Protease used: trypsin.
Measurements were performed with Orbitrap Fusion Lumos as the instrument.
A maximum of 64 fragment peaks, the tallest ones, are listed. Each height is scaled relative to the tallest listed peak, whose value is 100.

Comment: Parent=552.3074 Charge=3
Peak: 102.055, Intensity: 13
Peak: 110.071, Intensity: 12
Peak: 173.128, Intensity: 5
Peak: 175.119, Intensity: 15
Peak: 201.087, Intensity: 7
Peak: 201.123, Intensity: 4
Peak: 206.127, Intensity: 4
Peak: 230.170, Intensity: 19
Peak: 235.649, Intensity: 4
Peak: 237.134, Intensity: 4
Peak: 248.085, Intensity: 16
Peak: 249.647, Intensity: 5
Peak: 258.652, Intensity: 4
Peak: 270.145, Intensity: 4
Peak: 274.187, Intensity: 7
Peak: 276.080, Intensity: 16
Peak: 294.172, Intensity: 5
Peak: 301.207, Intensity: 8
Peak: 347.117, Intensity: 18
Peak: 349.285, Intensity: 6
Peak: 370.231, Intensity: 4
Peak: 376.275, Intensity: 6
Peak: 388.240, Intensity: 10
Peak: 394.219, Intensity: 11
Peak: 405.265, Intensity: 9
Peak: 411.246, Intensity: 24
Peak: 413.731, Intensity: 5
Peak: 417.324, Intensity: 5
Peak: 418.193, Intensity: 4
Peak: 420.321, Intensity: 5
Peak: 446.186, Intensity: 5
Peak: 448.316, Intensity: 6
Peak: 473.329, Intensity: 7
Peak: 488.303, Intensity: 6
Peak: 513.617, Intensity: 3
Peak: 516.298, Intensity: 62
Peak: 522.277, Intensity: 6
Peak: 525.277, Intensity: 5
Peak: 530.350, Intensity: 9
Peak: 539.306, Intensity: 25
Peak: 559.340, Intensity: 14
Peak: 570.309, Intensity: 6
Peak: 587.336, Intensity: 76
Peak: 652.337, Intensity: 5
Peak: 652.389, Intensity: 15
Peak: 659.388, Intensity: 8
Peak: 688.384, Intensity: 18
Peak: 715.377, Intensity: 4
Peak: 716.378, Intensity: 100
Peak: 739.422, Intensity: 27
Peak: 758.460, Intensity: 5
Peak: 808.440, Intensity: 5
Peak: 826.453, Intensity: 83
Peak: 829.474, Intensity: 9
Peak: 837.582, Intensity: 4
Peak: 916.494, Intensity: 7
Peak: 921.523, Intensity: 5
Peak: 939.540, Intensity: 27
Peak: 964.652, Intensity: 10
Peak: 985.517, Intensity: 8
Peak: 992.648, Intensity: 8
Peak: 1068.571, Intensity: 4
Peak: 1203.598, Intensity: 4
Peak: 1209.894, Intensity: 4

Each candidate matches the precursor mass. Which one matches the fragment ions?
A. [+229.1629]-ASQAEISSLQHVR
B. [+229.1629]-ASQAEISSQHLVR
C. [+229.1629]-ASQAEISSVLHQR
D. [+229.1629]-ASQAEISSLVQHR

[+229.1629]-ASQAEISSLQHVR, candidate A.

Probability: 99%
Assigned peaks: 102.055 -> immonium E, 110.071 -> immonium H, 173.128 -> int IS-CO, 175.119 -> y1, 201.087 -> int AE, 201.123 -> int IS, 206.127 -> y3²⁺, 230.170 -> tag ion, 237.134 -> int HV, 274.187 -> y2, 301.207 -> b1, 370.231 -> b2-H2O, 388.240 -> b2, 394.219 -> y3-NH3, 411.246 -> y3, 413.731 -> y7²⁺, 488.303 -> a3, 516.298 -> b3, 522.277 -> y4-NH3, 539.306 -> y4, 559.340 -> a4, 570.309 -> y10²⁺, 587.336 -> b4, 652.389 -> y5, 688.384 -> a5, 716.378 -> b5, 739.422 -> y6, 808.440 -> y7-H2O, 826.453 -> y7, 916.494 -> b7, 921.523 -> y8-H2O, 939.540 -> y8, 985.517 -> b8-H2O, 1068.571 -> y9